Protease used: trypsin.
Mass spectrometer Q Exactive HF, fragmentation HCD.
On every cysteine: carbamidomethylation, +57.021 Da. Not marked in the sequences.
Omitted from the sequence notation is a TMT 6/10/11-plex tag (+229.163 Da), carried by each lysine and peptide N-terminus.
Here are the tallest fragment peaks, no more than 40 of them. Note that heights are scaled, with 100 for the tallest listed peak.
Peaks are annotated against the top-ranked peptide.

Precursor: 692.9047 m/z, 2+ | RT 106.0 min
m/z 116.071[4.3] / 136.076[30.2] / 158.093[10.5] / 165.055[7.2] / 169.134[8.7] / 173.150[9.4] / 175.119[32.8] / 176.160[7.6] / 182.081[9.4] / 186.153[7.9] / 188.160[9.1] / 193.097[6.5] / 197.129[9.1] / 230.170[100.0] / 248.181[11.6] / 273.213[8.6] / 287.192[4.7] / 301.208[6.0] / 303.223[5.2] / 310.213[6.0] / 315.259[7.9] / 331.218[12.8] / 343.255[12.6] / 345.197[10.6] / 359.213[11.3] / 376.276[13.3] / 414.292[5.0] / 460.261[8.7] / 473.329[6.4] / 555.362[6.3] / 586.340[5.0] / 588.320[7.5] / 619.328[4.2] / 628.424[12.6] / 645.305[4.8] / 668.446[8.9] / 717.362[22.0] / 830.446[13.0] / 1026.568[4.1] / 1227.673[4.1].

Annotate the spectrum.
{"175.119": "y_1", "555.362": "y_5", "668.446": "y_6", "331.218": "b_1", "460.261": "b_2", "588.320": "b_3", "717.362": "b_4", "830.446": "b_5", "1026.568": "b_7", "158.093": "y_1-NH3", "303.223": "a_1", "310.213": "internal LPV", "230.170": "tag ion"}

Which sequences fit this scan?
TEQELPVLAR (99%)

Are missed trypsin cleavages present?
None were missed.

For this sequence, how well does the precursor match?
m/z (calc) = 692.9035; error = +1.7 ppm.

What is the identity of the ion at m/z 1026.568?
m/z 1026.568 is identified as b_7, representing the first 7 residues (TEQELPV), charge 1+.